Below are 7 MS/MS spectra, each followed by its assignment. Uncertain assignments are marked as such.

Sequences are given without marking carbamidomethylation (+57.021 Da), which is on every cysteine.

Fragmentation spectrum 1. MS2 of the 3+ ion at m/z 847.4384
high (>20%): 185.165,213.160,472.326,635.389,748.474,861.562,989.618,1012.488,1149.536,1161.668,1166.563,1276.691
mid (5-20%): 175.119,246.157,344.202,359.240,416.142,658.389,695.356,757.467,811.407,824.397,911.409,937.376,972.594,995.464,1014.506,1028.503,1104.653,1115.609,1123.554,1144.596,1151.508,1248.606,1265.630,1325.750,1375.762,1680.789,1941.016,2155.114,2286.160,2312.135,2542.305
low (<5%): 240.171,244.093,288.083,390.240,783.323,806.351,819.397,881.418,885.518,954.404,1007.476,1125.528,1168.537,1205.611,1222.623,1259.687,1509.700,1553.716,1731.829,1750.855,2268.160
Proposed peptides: {"IAHGGDLFSESTPITEQVIEQIR": "probable, 90%"}
Modified residues: none
Intensity explained: 7%
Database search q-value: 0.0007
Protein match: Propionate kinase (tdcD, A0A7H8UDL1)
Peaks accounted for: 175.119 -> y1 | 658.389 -> y5 | 885.518 -> y7 | 1115.609 -> y9 | 1325.750 -> y11 | 811.407 -> b8 | 1205.611 -> y22-NH3++ | 819.397 -> b16-H2O++

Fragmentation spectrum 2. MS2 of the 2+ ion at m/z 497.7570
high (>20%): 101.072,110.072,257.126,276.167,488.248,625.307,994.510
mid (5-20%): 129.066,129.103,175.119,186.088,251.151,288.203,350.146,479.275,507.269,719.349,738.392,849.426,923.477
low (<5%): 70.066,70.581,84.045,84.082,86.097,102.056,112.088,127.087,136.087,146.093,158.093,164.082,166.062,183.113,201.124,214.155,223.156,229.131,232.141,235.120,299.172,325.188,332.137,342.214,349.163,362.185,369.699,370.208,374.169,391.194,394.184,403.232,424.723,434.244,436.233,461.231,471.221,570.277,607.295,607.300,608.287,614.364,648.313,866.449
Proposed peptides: {"AGQIHPDTR": "uncertain, 50%", "AGQLHPDTR": "uncertain, 50%"}
Mass alone cannot separate the I and L versions.
Peaks accounted for under the best match: 175.119 -> y1 | 276.167 -> y2 | 391.194 -> y3 | 488.248 -> y4 | 625.307 -> y5 | 738.392 -> y6 | 369.699 -> y6++ | 866.449 -> y7 | 923.477 -> y8 | 129.066 -> b2 | 257.126 -> b3 | 370.208 -> b4 | 507.269 -> b5 | 719.349 -> b7 | 158.093 -> y1-NH3 | 374.169 -> y3-NH3 | 471.221 -> y4-NH3 | 607.295 -> y5-H2O | 849.426 -> y7-NH3 | 424.723 -> y7-H2O++ | 101.072 -> a2 | 229.131 -> a3 | 342.214 -> a4 | 479.275 -> a5 | 994.510 -> prec | 186.088 -> internal GQ | 223.156 -> internal IH-CO | 235.120 -> internal HP | 251.151 -> internal IH | 299.172 -> internal GQI | 350.146 -> internal HPD | 436.233 -> internal GQIH | 70.066 -> immonium P | 84.045 -> immonium Q-NH3 | 86.097 -> immonium L/I | 110.072 -> immonium H | 112.088 -> immonium R-NH3

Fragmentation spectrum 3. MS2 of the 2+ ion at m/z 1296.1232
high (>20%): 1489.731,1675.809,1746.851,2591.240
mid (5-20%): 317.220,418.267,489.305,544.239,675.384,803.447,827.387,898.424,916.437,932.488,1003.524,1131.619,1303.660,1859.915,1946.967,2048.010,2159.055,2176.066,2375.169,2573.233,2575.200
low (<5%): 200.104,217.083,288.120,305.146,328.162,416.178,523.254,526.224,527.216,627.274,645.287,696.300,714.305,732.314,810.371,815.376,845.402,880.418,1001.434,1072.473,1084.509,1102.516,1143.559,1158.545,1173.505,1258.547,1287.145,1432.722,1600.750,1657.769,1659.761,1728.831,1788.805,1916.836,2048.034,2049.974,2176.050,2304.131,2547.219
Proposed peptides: {"TDAQQTSLAWGEGDKAEQWATGLK": "secure, 99%"}
Modified residues: none
Intensity explained: 87%
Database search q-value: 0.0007
Protein match: Porin OmpF (ompF, A0A7H8UKZ6)
Peaks accounted for: 317.220 -> y3 | 418.267 -> y4 | 489.305 -> y5 | 675.384 -> y6 | 803.447 -> y7 | 932.488 -> y8 | 1003.524 -> y9 | 1131.619 -> y10 | 1303.660 -> y12 | 1432.722 -> y13 | 1489.731 -> y14 | 1675.809 -> y15 | 1746.851 -> y16 | 1859.915 -> y17 | 1946.967 -> y18 | 2048.010 -> y19 | 2176.066 -> y20 | 2304.131 -> y21 | 2375.169 -> y22 | 217.083 -> b2 | 288.120 -> b3 | 416.178 -> b4 | 544.239 -> b5 | 645.287 -> b6 | 732.314 -> b7 | 845.402 -> b8 | 916.437 -> b9 | 1102.516 -> b10 | 1659.761 -> b16 | 1788.805 -> b17 | 1728.831 -> y16-H2O | 2159.055 -> y20-NH3 | 1143.559 -> y21-H2O++ | 526.224 -> b5-H2O | 527.216 -> b5-NH3 | 627.274 -> b6-H2O | 714.305 -> b7-H2O | 827.387 -> b8-H2O | 898.424 -> b9-H2O | 1084.509 -> b10-H2O | 2591.240 -> prec | 200.104 -> internal AQ | 328.162 -> internal AQQ

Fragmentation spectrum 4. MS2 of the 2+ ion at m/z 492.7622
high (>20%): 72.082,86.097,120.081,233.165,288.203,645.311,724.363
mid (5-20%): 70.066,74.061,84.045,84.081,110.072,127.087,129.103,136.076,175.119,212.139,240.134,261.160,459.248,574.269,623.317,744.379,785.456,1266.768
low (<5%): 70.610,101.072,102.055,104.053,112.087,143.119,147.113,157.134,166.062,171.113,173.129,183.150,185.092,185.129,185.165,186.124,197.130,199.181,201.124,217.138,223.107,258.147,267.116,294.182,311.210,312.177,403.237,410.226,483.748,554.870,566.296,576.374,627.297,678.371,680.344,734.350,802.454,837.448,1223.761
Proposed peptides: {"FLTGYDLR": "secure, 99%"}
Modified residues: none
Intensity explained: 54%
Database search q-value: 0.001
Peaks accounted for: 175.119 -> y1 | 288.203 -> y2 | 566.296 -> y4 | 623.317 -> y5 | 724.363 -> y6 | 837.448 -> y7 | 261.160 -> b2 | 410.226 -> y7-H2O++ | 233.165 -> a2 | 74.061 -> immonium T | 86.097 -> immonium L/I | 112.087 -> immonium R-NH3 | 120.081 -> immonium F | 136.076 -> immonium Y

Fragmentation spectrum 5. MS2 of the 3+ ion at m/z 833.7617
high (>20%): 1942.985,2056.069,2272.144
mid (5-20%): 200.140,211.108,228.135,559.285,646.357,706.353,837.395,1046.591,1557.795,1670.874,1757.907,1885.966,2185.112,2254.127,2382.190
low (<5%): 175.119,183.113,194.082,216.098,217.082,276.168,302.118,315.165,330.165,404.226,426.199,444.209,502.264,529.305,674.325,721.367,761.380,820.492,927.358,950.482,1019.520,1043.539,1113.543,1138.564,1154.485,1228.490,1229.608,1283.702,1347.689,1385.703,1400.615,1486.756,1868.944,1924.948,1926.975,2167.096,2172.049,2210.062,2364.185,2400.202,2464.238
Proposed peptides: {"VQSELGQSLATRPELEDIEASAR": "secure, 99%"}
Modified residues: none
Intensity explained: 79%
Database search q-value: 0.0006
Protein match: Magnesium transport protein CorA (corA, A0AB37VK17)
Peaks accounted for: 175.119 -> y1 | 404.226 -> y4 | 646.357 -> y6 | 761.380 -> y7 | 1229.608 -> y11 | 1385.703 -> y12 | 1486.756 -> y13 | 1557.795 -> y14 | 1670.874 -> y15 | 1757.907 -> y16 | 1885.966 -> y17 | 1942.985 -> y18 | 2056.069 -> y19 | 2185.112 -> y20 | 2272.144 -> y21 | 2400.202 -> y22 | 228.135 -> b2 | 315.165 -> b3 | 444.209 -> b4 | 2167.096 -> b20 | 2254.127 -> b21 | 1868.944 -> y17-NH3 | 2382.190 -> y22-H2O | 211.108 -> b2-NH3 | 426.199 -> b4-H2O | 200.140 -> a2 | 216.098 -> internal QS | 217.082 -> internal SE | 330.165 -> internal SEL

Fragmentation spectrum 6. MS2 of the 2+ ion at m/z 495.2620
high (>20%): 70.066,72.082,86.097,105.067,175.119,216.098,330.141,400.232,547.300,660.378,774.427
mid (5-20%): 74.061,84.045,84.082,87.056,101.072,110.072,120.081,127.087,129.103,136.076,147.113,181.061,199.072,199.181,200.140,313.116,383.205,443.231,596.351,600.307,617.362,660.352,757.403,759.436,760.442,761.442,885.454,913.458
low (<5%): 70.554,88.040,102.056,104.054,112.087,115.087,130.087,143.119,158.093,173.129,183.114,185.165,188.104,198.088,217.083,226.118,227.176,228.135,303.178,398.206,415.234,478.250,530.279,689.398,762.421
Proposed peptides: {"SQNIFPQR": "secure, 99%"}
Modified residues: none
Intensity explained: 66%
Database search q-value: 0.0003
Peaks accounted for: 175.119 -> y1 | 303.178 -> y2 | 400.232 -> y3 | 547.300 -> y4 | 660.378 -> y5 | 774.427 -> y6 | 216.098 -> b2 | 330.141 -> b3 | 158.093 -> y1-NH3 | 383.205 -> y3-NH3 | 530.279 -> y4-NH3 | 757.403 -> y6-NH3 | 885.454 -> y7-NH3 | 198.088 -> b2-H2O | 199.072 -> b2-NH3 | 313.116 -> b3-NH3 | 188.104 -> a2 | 200.140 -> internal NI-CO | 226.118 -> internal PQ | 228.135 -> internal NI | 70.066 -> immonium P | 84.045 -> immonium Q-NH3 | 86.097 -> immonium L/I | 87.056 -> immonium N | 101.072 -> immonium Q | 112.087 -> immonium R-NH3 | 120.081 -> immonium F

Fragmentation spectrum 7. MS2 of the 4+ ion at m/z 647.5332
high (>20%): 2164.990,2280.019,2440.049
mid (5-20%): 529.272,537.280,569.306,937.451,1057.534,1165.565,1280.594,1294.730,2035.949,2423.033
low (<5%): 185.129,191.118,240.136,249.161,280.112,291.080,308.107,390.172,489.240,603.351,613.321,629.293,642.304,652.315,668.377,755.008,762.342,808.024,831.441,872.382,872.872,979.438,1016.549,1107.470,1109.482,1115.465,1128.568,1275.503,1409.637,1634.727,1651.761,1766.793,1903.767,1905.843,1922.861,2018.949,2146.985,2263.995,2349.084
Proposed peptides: {"FCDELRDQNEDIDREDYAQR": "secure, 99%"}
Modified residues: only the fixed ones
Intensity explained: 75%
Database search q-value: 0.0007
Protein match: Recombination-associated protein RdgC (rdgC, A0ABD0BTH9)
Peaks accounted for: 537.280 -> y4 | 937.451 -> y7 | 1165.565 -> y9 | 1280.594 -> y10 | 1409.637 -> y11 | 762.342 -> y12++ | 1922.861 -> y15 | 2035.949 -> y16 | 2164.990 -> y17 | 2280.019 -> y18 | 2440.049 -> y19 | 308.107 -> b2 | 1107.470 -> b17++ | 1905.843 -> y15-NH3 | 2146.985 -> y17-H2O | 2423.033 -> y19-NH3 | 280.112 -> a2

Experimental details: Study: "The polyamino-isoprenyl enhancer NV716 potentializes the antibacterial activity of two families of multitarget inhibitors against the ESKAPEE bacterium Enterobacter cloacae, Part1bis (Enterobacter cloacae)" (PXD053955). Source species: Enterobacter cloacae. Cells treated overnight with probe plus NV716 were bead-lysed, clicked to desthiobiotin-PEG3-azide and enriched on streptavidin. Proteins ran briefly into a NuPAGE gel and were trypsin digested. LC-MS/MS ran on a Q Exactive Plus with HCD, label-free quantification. The peptides result from digestion with trypsin. Data acquired on Q Exactive Plus. Fragment peaks have been charge-reduced to 1+ wherever their charge could be determined.